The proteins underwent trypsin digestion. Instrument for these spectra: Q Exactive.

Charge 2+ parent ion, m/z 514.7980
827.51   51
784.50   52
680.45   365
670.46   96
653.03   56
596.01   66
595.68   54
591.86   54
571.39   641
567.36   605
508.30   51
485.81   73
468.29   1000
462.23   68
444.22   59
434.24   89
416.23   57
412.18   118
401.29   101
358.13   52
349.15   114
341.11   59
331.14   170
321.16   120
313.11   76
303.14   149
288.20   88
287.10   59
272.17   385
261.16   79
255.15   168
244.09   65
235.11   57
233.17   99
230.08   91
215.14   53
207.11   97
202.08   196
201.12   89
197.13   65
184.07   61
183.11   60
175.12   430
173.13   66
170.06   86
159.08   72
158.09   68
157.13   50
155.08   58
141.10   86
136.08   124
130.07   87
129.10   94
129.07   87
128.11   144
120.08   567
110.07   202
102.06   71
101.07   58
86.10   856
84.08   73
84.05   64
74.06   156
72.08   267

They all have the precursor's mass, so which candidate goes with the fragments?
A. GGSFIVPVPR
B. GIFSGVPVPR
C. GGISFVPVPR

A fits best. Series b and y, matched ions: 9 for A, 5 for B and 5 for C.

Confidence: confident, 99%
Annotation: 175.12 y1, 272.17 y2, 468.29 y4, 567.36 y5, 680.45 y6, 827.51 y7, 202.08 b3, 349.15 b4, 462.23 b5, 158.09 y1-NH3, 255.15 y2-NH3, 184.07 b3-H2O, 331.14 b4-H2O, 444.22 b5-H2O, 321.16 a4, 434.24 a5, 197.13 int. VP, 207.11 int. SF-CO, 233.17 int. FI-CO, 235.11 int. SF, 261.16 int. FI, 72.08 Imm-V, 86.10 Imm-L/I, 120.08 Imm-F